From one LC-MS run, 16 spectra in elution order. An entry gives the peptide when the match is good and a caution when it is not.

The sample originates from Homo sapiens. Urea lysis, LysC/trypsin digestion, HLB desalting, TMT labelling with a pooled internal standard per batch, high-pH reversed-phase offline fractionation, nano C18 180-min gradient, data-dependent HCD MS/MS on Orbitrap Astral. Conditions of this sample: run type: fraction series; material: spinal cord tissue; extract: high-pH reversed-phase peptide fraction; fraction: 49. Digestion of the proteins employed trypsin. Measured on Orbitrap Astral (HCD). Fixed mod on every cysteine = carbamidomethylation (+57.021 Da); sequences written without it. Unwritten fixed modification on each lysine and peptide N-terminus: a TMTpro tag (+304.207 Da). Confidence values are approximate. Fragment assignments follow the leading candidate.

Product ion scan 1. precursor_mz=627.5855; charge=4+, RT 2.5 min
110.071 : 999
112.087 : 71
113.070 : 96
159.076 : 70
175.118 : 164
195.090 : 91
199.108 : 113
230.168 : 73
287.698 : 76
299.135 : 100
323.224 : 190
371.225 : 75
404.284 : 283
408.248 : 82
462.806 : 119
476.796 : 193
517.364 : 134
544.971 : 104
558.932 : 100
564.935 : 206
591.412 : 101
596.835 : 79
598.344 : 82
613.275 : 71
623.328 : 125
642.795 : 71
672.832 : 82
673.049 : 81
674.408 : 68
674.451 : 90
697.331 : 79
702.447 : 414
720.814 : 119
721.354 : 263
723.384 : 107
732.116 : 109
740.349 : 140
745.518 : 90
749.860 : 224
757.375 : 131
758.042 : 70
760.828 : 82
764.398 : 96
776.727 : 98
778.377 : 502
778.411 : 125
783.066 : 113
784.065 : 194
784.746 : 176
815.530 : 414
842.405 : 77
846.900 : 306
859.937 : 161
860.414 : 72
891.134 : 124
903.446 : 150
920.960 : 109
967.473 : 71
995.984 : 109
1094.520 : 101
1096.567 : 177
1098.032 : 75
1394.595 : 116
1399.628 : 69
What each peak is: no ion series assigned
Call: not identified
Measured neutral mass: 2506.313 Da

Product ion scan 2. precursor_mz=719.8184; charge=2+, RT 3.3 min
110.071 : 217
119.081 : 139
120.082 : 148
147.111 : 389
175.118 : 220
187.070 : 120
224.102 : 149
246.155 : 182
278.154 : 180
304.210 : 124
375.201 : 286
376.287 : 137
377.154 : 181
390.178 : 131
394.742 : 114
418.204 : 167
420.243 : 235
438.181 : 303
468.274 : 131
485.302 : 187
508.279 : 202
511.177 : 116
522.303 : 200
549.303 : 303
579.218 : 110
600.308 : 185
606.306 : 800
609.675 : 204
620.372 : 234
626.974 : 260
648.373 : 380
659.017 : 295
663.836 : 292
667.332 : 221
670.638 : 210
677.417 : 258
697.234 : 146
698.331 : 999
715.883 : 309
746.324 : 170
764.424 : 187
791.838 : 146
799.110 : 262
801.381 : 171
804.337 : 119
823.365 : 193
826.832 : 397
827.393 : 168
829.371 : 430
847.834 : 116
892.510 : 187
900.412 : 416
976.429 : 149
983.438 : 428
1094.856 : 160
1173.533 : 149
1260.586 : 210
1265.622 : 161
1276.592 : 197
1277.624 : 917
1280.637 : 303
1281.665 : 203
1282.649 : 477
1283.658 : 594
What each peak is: no ion series assigned
Call: not identified
Measured neutral mass: 1437.622 Da

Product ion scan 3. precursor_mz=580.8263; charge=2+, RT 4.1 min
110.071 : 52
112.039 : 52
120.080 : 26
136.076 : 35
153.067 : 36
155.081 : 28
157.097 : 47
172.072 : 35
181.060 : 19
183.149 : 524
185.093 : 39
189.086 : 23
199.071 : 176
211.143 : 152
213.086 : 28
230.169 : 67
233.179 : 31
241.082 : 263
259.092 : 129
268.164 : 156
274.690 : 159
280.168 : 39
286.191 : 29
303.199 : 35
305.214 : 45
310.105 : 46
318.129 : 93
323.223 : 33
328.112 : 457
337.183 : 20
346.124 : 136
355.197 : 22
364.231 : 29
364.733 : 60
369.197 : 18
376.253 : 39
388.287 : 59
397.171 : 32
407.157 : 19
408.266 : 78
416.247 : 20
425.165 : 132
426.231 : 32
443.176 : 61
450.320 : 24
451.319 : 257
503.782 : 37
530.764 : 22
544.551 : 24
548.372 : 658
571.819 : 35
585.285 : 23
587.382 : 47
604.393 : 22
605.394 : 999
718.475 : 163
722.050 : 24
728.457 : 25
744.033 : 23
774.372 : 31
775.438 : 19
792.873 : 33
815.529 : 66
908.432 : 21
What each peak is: no ion series assigned
Call: no reliable match
Measured neutral mass: 1159.638 Da

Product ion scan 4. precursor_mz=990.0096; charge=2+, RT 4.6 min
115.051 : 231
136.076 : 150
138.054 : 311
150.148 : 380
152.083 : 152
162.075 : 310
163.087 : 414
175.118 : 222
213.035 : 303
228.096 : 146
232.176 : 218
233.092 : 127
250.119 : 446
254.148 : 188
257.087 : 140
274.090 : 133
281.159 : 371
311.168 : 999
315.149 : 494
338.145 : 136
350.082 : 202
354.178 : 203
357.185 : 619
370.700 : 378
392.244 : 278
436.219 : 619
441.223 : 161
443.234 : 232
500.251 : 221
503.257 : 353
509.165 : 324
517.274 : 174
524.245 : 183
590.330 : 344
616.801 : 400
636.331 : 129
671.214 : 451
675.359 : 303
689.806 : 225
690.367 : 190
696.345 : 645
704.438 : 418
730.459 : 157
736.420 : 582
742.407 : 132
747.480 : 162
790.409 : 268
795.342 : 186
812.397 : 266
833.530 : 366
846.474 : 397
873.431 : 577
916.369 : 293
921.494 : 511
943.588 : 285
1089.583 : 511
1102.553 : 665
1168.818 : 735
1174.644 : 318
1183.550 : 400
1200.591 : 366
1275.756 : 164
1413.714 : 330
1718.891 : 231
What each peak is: no ion series assigned
Call: unassigned
Measured neutral mass: 1978.005 Da

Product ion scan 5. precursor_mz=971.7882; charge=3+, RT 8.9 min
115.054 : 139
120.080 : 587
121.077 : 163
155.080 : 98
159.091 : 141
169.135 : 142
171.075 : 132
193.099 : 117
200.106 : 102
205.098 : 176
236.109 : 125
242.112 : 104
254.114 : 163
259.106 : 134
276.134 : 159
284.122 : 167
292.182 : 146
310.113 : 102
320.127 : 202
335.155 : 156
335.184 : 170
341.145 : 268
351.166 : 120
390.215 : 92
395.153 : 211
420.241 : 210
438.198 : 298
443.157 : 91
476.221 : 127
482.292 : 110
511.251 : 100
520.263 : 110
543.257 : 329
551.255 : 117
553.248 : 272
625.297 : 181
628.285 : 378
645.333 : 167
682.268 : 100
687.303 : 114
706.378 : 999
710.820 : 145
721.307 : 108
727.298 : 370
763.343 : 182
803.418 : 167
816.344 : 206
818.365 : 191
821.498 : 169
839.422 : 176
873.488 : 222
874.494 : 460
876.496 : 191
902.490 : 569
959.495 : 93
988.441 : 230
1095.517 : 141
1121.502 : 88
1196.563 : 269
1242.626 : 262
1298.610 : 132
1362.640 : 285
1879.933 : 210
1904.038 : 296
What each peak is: no ion series assigned
Call: none found
Measured neutral mass: 2912.343 Da

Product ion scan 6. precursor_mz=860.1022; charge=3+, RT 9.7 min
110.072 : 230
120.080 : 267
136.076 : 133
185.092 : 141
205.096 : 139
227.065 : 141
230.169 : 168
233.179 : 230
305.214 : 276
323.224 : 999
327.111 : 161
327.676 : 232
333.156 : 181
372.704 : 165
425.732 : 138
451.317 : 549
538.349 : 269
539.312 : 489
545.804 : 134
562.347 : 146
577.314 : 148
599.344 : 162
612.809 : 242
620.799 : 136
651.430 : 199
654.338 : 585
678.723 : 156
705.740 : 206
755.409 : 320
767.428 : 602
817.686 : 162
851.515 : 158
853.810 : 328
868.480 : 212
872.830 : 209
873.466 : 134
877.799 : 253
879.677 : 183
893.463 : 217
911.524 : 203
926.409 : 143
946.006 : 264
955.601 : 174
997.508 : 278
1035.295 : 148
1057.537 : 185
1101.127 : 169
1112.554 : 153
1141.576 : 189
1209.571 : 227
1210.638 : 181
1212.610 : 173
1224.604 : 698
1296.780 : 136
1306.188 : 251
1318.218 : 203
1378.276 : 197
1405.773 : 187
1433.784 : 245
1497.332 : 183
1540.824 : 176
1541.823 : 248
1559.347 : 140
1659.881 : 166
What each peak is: no ion series assigned
Call: not identified
Measured neutral mass: 2577.285 Da

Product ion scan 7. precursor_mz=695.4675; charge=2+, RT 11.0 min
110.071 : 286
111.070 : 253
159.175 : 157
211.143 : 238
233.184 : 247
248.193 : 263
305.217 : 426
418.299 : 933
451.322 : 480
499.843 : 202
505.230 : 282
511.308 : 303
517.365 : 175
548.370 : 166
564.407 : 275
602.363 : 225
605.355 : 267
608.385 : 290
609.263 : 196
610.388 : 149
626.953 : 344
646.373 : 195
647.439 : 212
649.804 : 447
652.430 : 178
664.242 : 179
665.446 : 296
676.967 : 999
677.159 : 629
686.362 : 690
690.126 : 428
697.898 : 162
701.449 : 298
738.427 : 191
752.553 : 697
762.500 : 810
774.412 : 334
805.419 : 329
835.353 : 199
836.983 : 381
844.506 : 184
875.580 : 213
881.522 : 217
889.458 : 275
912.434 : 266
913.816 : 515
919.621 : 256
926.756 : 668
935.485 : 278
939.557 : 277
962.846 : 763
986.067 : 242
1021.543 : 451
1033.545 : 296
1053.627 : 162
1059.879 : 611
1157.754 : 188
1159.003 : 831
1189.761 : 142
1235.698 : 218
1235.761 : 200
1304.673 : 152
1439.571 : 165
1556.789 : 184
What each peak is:
m/z 451.322: y1 +K
m/z 564.407: y2 +I
m/z 665.446: y3 +T
m/z 762.500: y4 +P
m/z 875.580: y5 +L
m/z 418.299: b1 +L
m/z 647.439: y3-H2O
Call: LPLPTIK
Posterior probability: 65%
Other contenders: IPIPTLK 25%
The I/L forms fit the peaks equally well.
Measured neutral mass: 1388.920 Da

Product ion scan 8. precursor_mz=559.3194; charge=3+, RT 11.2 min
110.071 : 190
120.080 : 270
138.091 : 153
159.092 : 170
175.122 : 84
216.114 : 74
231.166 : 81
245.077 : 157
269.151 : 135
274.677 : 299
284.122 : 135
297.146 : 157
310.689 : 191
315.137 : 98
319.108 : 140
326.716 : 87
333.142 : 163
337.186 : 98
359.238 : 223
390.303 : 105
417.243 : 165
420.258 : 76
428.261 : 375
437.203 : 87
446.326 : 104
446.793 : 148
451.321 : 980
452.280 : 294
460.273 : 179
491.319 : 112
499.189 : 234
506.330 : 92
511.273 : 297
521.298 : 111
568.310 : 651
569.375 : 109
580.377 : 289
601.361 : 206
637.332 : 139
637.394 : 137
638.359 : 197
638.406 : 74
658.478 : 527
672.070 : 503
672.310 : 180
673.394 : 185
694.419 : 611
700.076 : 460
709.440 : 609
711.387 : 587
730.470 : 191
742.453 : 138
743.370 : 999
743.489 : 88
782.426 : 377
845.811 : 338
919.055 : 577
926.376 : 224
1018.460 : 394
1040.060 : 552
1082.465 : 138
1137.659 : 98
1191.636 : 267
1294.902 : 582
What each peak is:
m/z 451.321: y1 +K
m/z 637.394: y2 +W
m/z 694.419: y3 +G
m/z 452.280: b1 +F
m/z 711.387: b3 +MQ
m/z 782.426: b4 +A
m/z 310.689: y2-NH3++
m/z 120.080: immonium F
m/z 159.092: immonium W
Call: FMQAVTGWK
Posterior probability: 80%
Measured neutral mass: 1674.936 Da

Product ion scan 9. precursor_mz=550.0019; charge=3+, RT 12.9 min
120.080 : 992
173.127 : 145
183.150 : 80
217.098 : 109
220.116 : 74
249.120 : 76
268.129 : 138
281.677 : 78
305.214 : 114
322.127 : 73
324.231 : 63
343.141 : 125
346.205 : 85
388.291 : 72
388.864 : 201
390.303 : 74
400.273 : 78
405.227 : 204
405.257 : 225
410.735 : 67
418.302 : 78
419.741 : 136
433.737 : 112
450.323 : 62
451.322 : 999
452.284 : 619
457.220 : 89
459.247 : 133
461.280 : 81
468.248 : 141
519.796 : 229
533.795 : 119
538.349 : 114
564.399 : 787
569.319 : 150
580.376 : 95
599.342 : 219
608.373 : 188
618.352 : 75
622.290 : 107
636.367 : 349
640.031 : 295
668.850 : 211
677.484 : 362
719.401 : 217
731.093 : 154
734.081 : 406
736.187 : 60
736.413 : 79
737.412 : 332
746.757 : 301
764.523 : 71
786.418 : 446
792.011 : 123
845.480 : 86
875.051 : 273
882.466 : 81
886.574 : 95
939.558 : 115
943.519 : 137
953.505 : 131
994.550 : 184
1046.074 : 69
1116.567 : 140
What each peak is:
m/z 451.322: y1 +K
m/z 564.399: y2 +L
m/z 677.484: y3 +I
m/z 764.523: y4 +S
m/z 452.284: b1 +F
m/z 636.367: b3 +PS
m/z 737.412: b4 +T
m/z 618.352: b3-H2O
m/z 719.401: b4-H2O
m/z 953.505: b6-H2O
m/z 608.373: a3
m/z 120.080: immonium F
m/z 305.214: whole tag
Call: FPSTFSILK
Posterior probability: 98%
Precursor mass error: -3.3 ppm; Protein's organism: Homo sapiens; Measured neutral mass: 1646.984 Da

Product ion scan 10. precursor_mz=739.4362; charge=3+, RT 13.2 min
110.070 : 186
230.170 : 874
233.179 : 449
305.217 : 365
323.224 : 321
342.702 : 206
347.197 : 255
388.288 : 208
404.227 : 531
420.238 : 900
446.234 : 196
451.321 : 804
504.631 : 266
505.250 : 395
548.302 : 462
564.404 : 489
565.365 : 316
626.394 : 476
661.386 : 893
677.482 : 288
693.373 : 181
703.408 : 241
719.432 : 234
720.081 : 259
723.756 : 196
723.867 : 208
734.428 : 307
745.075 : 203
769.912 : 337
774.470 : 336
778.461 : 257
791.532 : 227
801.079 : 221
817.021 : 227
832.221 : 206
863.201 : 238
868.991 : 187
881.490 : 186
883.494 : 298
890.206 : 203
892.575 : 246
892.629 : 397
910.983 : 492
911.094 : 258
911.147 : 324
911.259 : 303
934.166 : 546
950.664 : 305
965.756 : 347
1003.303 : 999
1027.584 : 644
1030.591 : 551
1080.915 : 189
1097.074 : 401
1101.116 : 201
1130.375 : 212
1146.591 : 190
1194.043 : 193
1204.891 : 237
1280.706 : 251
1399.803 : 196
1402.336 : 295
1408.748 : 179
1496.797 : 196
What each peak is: no ion series assigned
Call: no reliable match
Measured neutral mass: 2215.287 Da

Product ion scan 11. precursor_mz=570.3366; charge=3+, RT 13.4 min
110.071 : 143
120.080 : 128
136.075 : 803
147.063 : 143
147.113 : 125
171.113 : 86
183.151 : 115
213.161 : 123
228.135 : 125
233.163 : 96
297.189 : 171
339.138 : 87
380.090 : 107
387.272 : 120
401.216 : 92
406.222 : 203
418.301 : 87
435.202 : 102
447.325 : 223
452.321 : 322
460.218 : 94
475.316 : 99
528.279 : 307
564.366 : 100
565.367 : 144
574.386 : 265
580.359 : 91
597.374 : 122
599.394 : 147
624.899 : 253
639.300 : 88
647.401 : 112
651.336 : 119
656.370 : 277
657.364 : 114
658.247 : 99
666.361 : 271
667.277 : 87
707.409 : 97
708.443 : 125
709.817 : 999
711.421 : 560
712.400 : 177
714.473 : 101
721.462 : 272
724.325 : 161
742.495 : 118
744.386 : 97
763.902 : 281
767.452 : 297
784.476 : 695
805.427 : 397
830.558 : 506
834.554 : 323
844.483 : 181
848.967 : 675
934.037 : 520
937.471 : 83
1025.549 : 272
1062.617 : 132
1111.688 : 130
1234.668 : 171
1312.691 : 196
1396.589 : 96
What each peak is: no ion series assigned
Call: unidentified
Measured neutral mass: 1707.988 Da

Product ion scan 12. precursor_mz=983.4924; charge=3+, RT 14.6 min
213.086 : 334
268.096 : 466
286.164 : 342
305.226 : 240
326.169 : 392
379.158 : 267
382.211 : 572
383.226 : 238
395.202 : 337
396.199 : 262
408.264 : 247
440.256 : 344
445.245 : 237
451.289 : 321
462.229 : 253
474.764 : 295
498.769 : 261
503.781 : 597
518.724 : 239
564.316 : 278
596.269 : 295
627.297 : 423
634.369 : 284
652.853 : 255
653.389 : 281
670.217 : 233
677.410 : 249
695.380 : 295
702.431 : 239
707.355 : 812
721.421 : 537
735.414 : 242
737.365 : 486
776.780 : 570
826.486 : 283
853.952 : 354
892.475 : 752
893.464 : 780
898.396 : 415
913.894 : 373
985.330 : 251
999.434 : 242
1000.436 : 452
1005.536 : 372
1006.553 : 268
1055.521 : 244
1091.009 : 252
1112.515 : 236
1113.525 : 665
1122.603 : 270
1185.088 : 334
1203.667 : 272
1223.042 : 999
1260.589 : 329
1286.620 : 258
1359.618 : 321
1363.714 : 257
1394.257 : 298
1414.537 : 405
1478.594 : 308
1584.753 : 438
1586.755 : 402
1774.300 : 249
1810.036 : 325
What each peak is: no ion series assigned
Call: unknown
Measured neutral mass: 2947.455 Da

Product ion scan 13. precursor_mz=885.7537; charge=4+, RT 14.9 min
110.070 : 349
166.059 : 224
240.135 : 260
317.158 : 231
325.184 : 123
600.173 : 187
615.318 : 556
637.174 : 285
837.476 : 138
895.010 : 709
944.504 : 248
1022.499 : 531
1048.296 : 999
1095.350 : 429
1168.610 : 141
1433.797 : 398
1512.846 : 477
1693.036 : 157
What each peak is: no ion series assigned
Call: no reliable match
Measured neutral mass: 3538.986 Da

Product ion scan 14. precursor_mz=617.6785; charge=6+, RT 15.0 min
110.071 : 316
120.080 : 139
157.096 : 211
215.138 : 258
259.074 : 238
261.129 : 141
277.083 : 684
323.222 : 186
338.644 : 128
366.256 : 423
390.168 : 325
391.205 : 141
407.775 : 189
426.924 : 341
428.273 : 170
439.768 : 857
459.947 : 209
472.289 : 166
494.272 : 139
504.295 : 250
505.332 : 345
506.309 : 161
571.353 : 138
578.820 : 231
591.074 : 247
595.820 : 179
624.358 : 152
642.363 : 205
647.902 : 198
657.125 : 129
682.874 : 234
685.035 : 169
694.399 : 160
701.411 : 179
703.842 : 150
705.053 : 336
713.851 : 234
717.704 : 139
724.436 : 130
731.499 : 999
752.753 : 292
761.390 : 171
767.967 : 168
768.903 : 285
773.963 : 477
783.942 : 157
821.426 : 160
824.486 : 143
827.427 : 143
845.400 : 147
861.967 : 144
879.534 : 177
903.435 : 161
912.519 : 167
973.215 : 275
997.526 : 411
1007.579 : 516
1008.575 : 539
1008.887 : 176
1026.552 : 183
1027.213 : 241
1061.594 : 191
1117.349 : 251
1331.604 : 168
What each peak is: no ion series assigned
Call: no peptide assigned
Measured neutral mass: 3700.027 Da

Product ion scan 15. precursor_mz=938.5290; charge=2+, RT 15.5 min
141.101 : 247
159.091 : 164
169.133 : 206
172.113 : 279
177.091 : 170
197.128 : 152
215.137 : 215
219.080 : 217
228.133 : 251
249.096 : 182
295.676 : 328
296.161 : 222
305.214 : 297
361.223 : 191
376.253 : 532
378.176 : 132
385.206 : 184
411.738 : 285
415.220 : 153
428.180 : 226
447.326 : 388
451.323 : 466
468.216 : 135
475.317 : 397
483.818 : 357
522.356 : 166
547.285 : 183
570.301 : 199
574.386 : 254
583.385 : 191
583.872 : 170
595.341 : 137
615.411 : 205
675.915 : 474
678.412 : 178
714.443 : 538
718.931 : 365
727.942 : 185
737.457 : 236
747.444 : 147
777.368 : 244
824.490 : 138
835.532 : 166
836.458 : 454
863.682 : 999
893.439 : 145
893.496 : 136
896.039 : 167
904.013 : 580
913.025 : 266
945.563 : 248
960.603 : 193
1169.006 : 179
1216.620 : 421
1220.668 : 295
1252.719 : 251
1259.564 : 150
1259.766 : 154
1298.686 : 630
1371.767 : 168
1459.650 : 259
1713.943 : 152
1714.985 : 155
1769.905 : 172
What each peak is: no ion series assigned
Call: no reliable match
Measured neutral mass: 1875.043 Da

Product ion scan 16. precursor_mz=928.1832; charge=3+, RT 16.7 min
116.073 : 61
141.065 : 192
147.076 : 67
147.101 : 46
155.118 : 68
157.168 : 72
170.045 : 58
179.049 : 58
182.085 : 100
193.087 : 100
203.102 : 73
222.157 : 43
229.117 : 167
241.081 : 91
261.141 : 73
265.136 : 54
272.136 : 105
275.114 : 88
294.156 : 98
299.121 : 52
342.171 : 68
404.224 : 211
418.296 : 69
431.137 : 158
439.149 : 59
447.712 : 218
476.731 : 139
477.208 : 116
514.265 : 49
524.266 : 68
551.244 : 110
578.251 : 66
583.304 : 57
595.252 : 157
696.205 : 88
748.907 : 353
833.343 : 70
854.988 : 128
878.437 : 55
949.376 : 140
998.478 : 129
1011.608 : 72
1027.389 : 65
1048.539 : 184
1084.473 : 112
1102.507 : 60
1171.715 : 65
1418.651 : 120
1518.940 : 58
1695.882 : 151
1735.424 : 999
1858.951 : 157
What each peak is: no ion series assigned
Call: not identified
Measured neutral mass: 2781.528 Da